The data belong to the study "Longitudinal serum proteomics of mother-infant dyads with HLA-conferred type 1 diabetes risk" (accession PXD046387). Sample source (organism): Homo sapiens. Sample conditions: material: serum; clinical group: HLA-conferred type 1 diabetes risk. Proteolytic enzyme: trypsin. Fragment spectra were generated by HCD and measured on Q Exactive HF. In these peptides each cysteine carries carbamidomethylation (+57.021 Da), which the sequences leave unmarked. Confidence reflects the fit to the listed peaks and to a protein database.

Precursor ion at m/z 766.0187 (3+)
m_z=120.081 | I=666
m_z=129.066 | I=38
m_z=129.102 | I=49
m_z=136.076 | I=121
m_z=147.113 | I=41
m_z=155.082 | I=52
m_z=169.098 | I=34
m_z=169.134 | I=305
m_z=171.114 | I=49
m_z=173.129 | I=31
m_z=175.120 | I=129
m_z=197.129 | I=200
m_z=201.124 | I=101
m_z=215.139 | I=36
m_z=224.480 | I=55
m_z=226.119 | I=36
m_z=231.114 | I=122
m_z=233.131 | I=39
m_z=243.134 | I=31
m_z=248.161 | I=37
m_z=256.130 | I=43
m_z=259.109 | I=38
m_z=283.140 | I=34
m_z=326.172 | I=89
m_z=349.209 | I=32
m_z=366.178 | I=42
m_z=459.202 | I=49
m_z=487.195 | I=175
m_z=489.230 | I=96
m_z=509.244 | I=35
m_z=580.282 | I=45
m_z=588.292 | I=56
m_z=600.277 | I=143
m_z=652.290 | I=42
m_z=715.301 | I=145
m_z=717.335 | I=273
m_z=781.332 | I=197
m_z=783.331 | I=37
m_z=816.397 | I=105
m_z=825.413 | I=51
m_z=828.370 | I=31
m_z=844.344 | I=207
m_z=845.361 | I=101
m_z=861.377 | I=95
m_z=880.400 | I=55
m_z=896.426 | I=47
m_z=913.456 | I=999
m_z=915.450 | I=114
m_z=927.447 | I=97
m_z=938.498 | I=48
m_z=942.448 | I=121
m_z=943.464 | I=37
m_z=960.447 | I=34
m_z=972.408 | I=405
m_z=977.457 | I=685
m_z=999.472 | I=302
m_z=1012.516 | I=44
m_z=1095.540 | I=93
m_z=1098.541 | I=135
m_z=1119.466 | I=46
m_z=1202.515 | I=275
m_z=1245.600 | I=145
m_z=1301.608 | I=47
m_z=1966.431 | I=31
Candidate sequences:
1. DSFHLDEQFTVPVEMM(+15.99)QAR, probability 55%
2. DSFHLDEQFTVPVEM(+15.99)MQAR, probability 40%
These differ only in where the modification sits.
Protein: Alpha-2-antiplasmin (SERPINF2, P08697)
Protein positions: 253-271
Taxon: Homo sapiens
Measured neutral mass: 2295.034 Da
Peak annotations under the best match: imm. F (120.081); internal VP-CO (169.134); internal TV-CO (173.129); y1 (175.120); internal VP (197.129); internal TV (201.124); internal PVE (326.172); internal HLD (366.178); b4 (487.195); y8++ (489.230); y10-H2O++ (580.282); y5-CH4SO (588.292); b5 (600.277); y5 (652.290); b6 (715.301); y6-CH4SO (717.335); y6 (781.332); y7-CH4SO (816.397); b7 (844.344); y7 (880.400); y15-H2O++ (896.426); y8-CH4SO (913.456); b8 (972.408); y8 (977.457); b9 (1119.466); b10-H2O (1202.515)